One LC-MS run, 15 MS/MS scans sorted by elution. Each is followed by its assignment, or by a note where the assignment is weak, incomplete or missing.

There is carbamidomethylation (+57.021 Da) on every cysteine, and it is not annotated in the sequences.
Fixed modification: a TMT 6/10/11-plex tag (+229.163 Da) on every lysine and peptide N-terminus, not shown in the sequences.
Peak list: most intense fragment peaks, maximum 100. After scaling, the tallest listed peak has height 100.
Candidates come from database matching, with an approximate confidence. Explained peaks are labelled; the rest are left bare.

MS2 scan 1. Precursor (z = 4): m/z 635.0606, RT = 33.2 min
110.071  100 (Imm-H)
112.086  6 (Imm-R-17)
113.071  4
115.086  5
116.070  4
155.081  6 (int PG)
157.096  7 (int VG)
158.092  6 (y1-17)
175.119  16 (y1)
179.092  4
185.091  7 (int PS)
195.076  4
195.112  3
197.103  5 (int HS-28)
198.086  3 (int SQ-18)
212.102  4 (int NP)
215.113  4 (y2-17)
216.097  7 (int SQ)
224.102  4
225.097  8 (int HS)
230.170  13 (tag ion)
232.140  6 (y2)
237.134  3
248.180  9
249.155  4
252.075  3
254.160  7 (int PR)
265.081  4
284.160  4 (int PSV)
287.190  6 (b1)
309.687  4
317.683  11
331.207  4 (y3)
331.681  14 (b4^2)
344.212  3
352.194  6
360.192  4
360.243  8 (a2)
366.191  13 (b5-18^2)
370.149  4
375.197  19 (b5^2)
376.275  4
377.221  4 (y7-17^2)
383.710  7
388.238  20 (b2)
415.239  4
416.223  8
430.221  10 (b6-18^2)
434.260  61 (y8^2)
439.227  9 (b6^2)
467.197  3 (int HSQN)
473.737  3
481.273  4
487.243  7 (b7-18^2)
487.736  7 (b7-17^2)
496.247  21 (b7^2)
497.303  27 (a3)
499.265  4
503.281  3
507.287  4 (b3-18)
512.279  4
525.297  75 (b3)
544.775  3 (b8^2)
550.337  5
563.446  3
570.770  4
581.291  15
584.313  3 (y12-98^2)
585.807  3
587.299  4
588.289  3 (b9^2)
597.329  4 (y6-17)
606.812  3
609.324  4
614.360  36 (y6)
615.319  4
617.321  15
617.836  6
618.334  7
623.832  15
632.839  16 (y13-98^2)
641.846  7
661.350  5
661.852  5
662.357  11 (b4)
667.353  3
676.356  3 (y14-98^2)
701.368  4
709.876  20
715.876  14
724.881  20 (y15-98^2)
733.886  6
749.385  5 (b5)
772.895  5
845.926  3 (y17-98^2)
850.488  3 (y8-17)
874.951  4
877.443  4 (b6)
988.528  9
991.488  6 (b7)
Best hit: GTHHSQNPSPGSSS(+79.97)PRPSVVGR 95%
PTMs: phosphorylation on S14 | Formula: C99[13C]4H167N35[15N]O37P | Cleavages seen: 14 of 21 | Species: Homo sapiens | Observed mass: 2536.213 Da

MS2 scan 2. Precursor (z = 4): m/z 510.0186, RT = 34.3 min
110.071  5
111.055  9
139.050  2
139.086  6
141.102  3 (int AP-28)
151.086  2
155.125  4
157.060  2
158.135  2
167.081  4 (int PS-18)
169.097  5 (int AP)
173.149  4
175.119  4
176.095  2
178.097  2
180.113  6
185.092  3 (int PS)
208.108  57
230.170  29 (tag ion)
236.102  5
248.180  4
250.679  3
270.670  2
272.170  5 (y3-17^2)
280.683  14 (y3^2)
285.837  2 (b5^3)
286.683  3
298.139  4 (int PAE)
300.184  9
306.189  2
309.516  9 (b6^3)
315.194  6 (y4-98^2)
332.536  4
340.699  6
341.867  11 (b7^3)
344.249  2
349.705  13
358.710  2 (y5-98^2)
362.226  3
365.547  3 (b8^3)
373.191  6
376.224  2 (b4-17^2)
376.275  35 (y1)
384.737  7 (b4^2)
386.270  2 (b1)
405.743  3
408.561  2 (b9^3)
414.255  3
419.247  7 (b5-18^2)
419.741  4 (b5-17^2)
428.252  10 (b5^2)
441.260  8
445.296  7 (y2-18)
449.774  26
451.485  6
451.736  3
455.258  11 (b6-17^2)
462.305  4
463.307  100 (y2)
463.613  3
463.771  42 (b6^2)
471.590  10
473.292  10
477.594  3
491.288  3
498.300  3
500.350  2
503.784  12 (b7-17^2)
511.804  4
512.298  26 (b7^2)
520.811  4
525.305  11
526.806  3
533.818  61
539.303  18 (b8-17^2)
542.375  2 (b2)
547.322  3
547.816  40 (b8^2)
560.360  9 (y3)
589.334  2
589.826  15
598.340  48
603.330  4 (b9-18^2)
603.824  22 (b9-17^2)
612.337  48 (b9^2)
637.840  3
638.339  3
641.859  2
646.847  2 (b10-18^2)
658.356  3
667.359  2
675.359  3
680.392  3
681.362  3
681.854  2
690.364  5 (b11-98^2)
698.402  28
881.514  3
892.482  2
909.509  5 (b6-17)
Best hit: RRPESAPAESS(+79.97)PSK 85% / RRPESAPAES(+79.97)SPSK 15%
PTMs: phosphorylation on S11 | Formula: C77[13C]8H144N23[15N]2O30P | Cleavages seen: 11 of 13 | Species: Homo sapiens | Observed mass: 2036.045 Da

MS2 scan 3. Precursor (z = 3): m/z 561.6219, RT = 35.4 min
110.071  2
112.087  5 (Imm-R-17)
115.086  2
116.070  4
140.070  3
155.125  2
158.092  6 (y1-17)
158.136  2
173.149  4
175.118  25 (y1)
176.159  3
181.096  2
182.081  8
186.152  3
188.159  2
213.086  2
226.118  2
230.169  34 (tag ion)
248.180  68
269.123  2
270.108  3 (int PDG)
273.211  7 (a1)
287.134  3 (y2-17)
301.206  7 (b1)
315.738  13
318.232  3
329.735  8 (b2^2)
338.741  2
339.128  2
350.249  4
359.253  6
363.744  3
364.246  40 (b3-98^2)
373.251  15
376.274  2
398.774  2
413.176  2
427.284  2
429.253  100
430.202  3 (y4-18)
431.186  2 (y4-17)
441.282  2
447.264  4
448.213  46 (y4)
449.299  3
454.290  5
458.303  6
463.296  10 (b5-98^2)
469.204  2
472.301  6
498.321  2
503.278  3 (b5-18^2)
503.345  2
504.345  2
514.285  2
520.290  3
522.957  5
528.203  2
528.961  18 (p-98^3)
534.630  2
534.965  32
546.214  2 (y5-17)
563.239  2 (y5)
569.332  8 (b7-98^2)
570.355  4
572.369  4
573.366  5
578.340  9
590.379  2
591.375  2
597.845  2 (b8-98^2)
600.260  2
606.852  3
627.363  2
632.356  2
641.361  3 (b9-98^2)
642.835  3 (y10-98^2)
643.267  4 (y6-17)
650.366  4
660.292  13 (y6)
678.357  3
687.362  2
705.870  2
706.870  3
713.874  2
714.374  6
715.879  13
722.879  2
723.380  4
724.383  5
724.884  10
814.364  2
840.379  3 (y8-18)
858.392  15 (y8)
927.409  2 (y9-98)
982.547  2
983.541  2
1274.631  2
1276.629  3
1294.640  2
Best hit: AKS(+79.97)PTPDGSER 98%
PTMs: phosphorylation on S3 | Formula: C62[13C]8H118N17[15N]2O26P | Cleavages seen: 7 of 10 | Species: Homo sapiens | Observed mass: 1681.844 Da

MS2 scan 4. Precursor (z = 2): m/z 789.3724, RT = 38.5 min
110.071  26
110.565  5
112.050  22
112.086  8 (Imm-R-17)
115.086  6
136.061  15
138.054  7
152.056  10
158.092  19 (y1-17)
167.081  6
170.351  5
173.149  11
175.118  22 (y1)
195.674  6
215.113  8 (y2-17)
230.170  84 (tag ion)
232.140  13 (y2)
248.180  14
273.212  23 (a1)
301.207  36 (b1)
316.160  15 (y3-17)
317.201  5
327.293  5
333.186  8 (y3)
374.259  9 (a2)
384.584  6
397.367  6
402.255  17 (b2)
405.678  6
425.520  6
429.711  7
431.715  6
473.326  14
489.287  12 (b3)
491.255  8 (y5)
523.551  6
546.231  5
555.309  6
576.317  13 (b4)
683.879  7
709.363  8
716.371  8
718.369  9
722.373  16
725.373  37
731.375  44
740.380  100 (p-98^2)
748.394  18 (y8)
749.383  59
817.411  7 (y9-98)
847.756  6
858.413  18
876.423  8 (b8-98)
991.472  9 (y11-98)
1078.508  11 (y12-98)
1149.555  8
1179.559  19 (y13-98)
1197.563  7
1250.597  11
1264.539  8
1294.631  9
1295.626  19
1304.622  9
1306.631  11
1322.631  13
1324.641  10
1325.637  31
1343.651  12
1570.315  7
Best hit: ATSSSS(+79.97)GSLSATGR 80% / ATSSS(+79.97)SGSLSATGR 15%
Species: Homo sapiens | Observed mass: 1576.730 Da

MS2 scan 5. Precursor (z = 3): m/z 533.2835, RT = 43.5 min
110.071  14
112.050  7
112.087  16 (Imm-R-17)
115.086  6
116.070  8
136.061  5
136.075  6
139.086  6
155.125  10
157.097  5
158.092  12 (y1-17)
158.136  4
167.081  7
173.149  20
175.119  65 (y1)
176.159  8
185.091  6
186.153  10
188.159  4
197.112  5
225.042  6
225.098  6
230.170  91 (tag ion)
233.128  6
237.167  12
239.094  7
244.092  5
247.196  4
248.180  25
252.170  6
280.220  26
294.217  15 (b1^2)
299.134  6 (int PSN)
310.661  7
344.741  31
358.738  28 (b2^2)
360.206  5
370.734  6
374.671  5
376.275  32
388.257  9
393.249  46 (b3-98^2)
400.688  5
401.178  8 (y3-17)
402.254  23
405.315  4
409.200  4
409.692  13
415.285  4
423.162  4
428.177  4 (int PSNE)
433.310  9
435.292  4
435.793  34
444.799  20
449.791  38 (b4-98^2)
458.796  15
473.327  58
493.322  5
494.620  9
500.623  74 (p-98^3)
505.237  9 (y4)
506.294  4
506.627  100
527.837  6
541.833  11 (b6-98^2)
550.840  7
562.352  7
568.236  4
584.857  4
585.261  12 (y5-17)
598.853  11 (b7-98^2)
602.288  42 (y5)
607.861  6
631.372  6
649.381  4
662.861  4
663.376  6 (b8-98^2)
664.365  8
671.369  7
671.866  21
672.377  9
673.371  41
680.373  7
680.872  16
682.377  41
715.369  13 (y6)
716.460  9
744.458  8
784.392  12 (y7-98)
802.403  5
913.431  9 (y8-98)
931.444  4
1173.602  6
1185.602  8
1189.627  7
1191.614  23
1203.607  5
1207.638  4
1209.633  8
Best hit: KES(+79.97)LPSNER 99%
PTMs: phosphorylation on S3 | Formula: C59[13C]8H115N16[15N]2O24P | Cleavages seen: 6 of 8 | Species: Homo sapiens | Observed mass: 1596.829 Da

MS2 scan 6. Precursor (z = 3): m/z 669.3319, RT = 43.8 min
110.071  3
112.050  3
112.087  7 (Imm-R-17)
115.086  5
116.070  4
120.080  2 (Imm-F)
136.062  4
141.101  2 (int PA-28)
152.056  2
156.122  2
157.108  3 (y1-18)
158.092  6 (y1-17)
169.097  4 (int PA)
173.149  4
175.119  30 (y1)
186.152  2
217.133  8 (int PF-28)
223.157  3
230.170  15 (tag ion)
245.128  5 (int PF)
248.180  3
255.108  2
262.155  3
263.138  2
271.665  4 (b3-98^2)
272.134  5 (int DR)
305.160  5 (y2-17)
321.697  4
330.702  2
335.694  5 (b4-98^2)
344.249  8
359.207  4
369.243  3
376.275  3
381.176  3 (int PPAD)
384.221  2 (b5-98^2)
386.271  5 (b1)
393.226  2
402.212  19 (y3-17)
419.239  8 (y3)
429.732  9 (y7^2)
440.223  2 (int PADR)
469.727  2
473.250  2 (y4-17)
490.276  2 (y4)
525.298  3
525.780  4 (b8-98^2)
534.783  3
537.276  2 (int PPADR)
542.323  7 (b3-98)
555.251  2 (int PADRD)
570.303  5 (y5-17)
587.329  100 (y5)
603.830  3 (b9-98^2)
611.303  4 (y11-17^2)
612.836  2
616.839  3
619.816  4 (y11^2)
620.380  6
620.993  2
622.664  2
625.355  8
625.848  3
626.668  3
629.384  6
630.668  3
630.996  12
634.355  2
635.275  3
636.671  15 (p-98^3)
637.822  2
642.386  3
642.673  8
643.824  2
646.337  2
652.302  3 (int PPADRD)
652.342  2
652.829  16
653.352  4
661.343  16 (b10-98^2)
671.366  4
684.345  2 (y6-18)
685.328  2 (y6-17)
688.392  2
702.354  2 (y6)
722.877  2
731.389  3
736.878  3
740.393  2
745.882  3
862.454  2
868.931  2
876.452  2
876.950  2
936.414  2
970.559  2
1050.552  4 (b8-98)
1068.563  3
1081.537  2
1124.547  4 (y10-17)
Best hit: RSS(+79.97)QPPADRDPAPFR 65% / RS(+79.97)SQPPADRDPAPFR 35%
Species: Homo sapiens | Observed mass: 2004.974 Da

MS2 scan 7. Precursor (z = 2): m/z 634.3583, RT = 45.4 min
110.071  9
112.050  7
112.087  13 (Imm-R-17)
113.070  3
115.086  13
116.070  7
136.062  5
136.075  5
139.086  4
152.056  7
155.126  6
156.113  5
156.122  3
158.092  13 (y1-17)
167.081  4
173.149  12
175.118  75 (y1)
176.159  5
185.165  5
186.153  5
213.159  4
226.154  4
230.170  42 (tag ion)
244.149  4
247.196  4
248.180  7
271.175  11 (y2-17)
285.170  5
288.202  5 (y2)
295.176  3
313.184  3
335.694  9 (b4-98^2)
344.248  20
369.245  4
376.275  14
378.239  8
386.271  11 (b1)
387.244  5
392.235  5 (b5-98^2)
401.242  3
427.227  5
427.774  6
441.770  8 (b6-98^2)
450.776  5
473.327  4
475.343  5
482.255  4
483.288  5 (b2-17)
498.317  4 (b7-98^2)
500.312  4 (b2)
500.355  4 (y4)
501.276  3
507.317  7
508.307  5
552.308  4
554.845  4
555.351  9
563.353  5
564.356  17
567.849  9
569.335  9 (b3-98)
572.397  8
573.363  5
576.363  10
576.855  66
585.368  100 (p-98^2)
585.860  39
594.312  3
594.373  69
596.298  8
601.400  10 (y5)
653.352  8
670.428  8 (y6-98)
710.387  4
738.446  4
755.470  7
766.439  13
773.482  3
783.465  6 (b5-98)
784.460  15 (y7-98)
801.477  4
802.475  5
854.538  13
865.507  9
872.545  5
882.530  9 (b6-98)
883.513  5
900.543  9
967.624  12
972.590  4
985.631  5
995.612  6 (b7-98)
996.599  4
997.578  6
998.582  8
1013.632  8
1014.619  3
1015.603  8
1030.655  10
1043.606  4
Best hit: RNS(+79.97)TIVLR 98%
PTMs: phosphorylation on S3 | Formula: C48[13C]4H96N16[15N]O17P | Cleavages seen: 6 of 7 | Species: Homo sapiens | Observed mass: 1266.702 Da

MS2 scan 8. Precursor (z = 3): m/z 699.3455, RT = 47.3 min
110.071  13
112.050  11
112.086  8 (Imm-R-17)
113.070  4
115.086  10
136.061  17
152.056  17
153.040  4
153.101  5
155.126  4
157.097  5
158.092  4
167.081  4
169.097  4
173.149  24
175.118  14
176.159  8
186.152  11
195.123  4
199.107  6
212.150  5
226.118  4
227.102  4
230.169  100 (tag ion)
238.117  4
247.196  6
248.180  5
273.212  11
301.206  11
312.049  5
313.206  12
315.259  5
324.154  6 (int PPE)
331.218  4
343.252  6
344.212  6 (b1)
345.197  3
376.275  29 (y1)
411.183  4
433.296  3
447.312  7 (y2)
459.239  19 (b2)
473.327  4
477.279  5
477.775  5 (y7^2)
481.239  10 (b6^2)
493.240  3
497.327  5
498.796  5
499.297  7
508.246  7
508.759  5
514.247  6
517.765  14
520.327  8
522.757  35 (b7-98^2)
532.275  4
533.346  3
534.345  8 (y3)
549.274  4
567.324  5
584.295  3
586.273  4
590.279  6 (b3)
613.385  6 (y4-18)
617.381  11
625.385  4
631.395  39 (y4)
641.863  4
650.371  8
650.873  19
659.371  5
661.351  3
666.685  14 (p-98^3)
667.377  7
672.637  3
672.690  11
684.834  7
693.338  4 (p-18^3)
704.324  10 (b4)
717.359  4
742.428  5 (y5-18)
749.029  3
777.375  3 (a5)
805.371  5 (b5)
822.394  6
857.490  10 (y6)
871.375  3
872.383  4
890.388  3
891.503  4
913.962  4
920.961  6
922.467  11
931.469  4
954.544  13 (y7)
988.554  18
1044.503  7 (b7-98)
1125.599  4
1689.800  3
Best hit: NDMNTRT(+79.97)PPEPSAK 99%
PTMs: phosphorylation on T7 | Formula: C79[13C]8H145N22[15N]2O31PS | Cleavages seen: 12 of 13 | Species: Homo sapiens | Observed mass: 2095.015 Da

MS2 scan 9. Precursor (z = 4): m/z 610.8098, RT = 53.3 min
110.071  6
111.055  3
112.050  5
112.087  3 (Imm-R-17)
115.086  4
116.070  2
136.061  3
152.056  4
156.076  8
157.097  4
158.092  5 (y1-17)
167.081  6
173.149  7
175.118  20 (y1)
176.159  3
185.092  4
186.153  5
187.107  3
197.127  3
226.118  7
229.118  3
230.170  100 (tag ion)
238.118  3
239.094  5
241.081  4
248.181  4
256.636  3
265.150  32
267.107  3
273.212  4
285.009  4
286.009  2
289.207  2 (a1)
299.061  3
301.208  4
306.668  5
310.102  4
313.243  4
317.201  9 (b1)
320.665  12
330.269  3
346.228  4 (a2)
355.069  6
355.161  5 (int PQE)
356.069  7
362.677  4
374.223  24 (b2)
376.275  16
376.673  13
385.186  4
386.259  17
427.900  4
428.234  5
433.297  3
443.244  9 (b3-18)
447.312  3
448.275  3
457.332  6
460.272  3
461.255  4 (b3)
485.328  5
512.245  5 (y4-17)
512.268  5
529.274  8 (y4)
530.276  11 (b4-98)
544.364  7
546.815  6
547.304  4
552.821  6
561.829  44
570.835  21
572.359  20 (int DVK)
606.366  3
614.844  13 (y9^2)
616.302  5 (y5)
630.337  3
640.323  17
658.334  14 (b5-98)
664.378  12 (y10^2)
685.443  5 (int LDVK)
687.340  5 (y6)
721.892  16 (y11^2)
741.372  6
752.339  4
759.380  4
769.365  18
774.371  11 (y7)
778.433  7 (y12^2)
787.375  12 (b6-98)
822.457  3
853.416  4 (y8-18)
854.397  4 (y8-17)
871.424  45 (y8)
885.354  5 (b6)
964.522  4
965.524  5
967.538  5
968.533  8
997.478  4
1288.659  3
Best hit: SGSS(+79.97)QELDVKPSASPQER 85% / SGS(+79.97)SQELDVKPSASPQER 10%
PTMs: phosphorylation on S4 | Formula: C93[13C]8H169N26[15N]2O39P | Cleavages seen: 13 of 17 | Species: Homo sapiens | Observed mass: 2439.210 Da

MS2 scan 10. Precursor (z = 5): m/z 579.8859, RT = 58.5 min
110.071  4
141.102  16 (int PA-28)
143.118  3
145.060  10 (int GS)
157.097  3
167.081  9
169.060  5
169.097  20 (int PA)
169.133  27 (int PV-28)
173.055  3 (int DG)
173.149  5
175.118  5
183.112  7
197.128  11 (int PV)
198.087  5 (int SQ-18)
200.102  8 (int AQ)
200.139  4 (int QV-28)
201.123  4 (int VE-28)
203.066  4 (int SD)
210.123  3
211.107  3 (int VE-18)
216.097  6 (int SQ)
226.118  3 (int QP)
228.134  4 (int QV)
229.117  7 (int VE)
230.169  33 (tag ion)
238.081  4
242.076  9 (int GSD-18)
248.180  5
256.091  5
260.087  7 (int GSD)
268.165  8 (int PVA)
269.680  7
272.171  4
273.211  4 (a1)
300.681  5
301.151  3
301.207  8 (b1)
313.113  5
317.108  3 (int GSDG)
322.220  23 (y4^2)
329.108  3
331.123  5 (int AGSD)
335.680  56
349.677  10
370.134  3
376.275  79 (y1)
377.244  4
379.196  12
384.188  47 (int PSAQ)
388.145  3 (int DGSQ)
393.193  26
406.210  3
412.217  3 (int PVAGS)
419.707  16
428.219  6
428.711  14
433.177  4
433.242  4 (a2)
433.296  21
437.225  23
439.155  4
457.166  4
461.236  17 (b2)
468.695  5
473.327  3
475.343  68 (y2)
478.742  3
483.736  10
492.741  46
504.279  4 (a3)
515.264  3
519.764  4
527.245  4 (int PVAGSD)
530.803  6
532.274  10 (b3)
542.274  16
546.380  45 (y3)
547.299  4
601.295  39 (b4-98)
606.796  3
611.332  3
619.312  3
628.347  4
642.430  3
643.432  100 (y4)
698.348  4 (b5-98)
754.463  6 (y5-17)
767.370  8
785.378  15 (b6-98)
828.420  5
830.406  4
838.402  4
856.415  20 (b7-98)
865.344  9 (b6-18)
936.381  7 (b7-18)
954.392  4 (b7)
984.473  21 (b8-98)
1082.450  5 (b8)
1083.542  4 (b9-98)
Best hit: ACAS(+79.97)PSAQVEGSPVAGSDGSQPAVK 99%
PTMs: phosphorylation on S4 | Formula: C112[13C]8H198N31[15N]2O45PS | Cleavages seen: 9 of 24 | Species: Homo sapiens | Observed mass: 2894.393 Da

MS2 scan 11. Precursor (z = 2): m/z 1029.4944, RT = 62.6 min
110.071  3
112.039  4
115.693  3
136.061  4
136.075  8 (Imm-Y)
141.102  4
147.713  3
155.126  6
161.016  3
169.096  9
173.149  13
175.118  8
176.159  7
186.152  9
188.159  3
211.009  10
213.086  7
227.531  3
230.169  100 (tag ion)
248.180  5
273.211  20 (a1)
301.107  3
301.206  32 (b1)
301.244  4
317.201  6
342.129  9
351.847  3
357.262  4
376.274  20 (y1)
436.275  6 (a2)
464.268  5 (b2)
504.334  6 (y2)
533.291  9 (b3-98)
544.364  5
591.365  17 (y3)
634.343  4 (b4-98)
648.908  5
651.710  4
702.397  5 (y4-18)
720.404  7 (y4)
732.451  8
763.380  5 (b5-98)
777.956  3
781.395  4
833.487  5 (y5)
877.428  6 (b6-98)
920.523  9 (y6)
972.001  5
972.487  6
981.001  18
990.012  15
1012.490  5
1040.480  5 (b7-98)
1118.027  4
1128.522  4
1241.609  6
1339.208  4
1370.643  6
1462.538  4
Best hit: AYS(+79.97)TENYSLESQK 85% / AYST(+79.97)ENYSLESQK 10%
PTMs: phosphorylation on S3 | Formula: C81[13C]8H139N18[15N]2O33P | Cleavages seen: 8 of 12 | Species: Homo sapiens | Observed mass: 2056.974 Da

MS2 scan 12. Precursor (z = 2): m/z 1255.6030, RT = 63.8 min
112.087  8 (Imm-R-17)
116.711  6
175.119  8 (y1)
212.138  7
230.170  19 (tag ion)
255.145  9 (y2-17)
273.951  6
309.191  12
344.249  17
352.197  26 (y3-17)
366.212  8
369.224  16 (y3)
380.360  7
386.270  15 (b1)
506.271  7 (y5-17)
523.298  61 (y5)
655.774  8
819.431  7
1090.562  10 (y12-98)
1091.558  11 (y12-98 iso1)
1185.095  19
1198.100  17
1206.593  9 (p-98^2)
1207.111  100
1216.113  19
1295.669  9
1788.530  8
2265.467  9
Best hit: RYWEEETVPTTAGAS(+79.97)PGPPR 75% / RYWEEETVPTT(+79.97)AGASPGPPR 5% / RYWEEETVPT(+79.97)TAGASPGPPR 5%
Species: Homo sapiens | Observed mass: 2509.191 Da

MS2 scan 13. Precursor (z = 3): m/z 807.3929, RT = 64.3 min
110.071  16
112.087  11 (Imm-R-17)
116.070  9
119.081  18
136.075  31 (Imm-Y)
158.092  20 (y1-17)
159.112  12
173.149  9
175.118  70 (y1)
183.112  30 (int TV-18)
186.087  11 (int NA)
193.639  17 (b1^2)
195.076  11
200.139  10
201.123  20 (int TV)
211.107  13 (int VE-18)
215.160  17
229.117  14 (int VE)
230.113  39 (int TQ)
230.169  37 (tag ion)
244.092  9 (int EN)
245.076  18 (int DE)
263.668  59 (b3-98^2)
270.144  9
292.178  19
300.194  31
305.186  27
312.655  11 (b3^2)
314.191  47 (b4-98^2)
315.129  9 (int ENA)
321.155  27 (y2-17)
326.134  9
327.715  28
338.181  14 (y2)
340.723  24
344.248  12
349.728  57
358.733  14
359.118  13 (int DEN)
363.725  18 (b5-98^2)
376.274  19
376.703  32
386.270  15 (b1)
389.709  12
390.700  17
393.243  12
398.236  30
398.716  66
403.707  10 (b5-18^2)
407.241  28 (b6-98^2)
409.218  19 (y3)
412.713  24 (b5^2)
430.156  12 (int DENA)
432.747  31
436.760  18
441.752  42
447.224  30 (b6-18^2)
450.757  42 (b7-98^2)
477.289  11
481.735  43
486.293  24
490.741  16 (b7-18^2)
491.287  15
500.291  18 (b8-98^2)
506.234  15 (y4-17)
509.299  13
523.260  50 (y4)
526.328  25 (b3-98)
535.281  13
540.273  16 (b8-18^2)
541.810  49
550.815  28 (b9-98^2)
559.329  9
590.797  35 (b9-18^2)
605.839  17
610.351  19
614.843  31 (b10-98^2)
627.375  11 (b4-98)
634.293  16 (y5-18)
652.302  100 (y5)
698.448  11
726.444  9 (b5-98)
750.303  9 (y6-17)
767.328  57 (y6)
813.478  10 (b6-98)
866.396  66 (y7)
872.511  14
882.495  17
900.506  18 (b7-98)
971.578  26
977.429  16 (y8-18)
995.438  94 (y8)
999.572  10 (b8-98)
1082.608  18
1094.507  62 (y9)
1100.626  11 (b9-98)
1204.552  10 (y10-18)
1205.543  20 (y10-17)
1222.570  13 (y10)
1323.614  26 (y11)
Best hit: RAS(+79.97)TVSSVTQVEVDENAYR 98%
PTMs: phosphorylation on S3 | Formula: C95[13C]4H164N28[15N]O39P | Cleavages seen: 14 of 18 | Species: Homo sapiens | Observed mass: 2419.157 Da

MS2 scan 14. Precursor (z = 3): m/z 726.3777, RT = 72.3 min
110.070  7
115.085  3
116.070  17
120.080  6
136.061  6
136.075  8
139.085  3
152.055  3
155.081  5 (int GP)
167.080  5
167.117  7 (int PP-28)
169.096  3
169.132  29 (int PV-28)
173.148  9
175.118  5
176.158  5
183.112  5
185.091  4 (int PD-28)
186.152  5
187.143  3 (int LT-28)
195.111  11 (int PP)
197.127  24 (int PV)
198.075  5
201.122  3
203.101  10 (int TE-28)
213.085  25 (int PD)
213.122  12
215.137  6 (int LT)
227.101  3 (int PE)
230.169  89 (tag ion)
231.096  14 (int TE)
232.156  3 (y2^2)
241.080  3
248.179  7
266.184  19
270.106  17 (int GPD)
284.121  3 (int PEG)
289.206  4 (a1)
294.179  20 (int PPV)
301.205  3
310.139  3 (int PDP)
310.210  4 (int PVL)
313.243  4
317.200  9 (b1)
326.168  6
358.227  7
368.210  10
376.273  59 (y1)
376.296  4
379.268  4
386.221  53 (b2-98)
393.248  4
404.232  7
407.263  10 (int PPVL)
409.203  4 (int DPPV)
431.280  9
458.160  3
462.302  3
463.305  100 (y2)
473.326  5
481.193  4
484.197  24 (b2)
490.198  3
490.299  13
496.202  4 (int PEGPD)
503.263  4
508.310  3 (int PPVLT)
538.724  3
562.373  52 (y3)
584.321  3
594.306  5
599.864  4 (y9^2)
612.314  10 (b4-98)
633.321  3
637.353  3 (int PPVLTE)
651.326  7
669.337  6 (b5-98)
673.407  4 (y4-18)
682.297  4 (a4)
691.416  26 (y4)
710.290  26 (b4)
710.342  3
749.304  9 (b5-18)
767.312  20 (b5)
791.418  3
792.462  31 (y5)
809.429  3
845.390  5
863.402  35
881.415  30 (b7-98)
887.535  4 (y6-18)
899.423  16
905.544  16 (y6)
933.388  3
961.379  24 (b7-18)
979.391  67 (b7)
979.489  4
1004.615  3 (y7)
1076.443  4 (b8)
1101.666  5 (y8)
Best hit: SS(+79.97)PEGPDPPVLTEVSK 98%
PTMs: phosphorylation on S2 | Formula: C87[13C]8H156N19[15N]2O34P | Cleavages seen: 13 of 15 | Species: Homo sapiens | Observed mass: 2176.111 Da

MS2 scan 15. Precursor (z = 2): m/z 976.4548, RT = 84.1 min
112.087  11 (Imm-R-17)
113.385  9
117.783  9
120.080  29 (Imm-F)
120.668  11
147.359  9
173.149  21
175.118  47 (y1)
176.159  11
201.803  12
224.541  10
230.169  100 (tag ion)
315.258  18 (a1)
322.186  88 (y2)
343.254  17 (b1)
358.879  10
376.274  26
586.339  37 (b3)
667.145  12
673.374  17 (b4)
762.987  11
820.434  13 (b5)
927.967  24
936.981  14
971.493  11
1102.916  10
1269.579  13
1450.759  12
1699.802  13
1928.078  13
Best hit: LQDSFAS(+79.97)ETNLDFR 60% / LQDSFASET(+79.97)NLDFR 30%
Species: Homo sapiens | Observed mass: 1950.895 Da

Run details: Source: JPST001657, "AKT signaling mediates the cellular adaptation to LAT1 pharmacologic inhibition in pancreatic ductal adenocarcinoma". The sample comes from Homo sapiens. The digest was prepared with trypsin. These spectra were measured on Q Exactive.